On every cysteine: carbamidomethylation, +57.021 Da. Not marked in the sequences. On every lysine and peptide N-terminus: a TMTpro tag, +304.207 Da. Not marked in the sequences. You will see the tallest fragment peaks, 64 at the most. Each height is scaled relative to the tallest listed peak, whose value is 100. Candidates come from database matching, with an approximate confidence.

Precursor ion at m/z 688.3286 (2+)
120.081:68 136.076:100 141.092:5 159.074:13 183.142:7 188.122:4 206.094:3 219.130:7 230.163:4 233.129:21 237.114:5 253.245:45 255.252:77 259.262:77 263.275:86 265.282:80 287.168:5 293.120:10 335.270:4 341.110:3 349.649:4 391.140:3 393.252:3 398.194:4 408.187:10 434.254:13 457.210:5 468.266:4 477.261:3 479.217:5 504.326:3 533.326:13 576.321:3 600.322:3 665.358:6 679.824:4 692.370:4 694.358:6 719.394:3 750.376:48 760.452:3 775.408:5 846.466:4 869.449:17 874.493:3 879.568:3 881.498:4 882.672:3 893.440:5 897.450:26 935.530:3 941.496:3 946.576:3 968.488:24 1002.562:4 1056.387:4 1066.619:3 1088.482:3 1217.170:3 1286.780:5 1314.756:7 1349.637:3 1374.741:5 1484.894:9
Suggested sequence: EVCGFAPYE (good, 95%)
Formula: C56[13C]7H91N11[15N]2O19S
Calculated mass: 1374.6450 Da
Precursor error: -1.7 ppm
Explained intensity: 35%
Backbone bonds with an ion: 5 of 8
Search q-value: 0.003
Protein: 60S ribosomal protein L36 (LOC103160498, A0A3L7HL02)
Observed mass: 1374.643 Da
Cleavage: one end was not made by the enzyme
Residues the ladder does not order: C3-G4, P7-E9
Annotation:
120.081 68 imm(F)
136.076 100 imm(Y)
141.092 5 unassigned
159.074 13 unassigned
183.142 7 unassigned
188.122 4 unassigned
206.094 3 unassigned
219.130 7 unassigned
230.163 4 unassigned
233.129 21 unassigned
237.114 5 unassigned
253.245 45 unassigned
255.252 77 unassigned
259.262 77 unassigned
263.275 86 unassigned
265.282 80 unassigned
287.168 5 unassigned
293.120 10 unassigned
335.270 4 unassigned
341.110 3 unassigned
349.649 4 unassigned
391.140 3 unassigned
393.252 3 unassigned
398.194 4 unassigned
408.187 10 unassigned
434.254 13 b1
457.210 5 unassigned
468.266 4 unassigned
477.261 3 unassigned
479.217 5 y4
504.326 3 unassigned
533.326 13 b2
576.321 3 unassigned
600.322 3 unassigned
665.358 6 a3
679.824 4 precursor-NH3^2
692.370 4 unassigned
694.358 6 unassigned
719.394 3 unassigned
750.376 48 b4
760.452 3 unassigned
775.408 5 unassigned
846.466 4 unassigned
869.449 17 a5
874.493 3 unassigned
879.568 3 unassigned
881.498 4 unassigned
882.672 3 unassigned
893.440 5 unassigned
897.450 26 b5
935.530 3 unassigned
941.496 3 unassigned
946.576 3 unassigned
968.488 24 b6
1002.562 4 unassigned
1056.387 4 unassigned
1066.619 3 unassigned
1088.482 3 unassigned
1217.170 3 unassigned
1286.780 5 unassigned
1314.756 7 unassigned
1349.637 3 unassigned
1374.741 5 unassigned
1484.894 9 unassigned

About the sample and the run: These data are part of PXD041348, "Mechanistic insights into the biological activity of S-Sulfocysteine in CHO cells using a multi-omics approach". Sample origin: Cricetulus griseus. Experimental condition: run type: fraction series; strain: CHO-K1 GS; material: cells; extract: tryptic peptides, high pH reversed-phase fraction; fraction: fraction 1. Proteins were subjected to digestion with trypsin. The instrument was timsTOF Pro.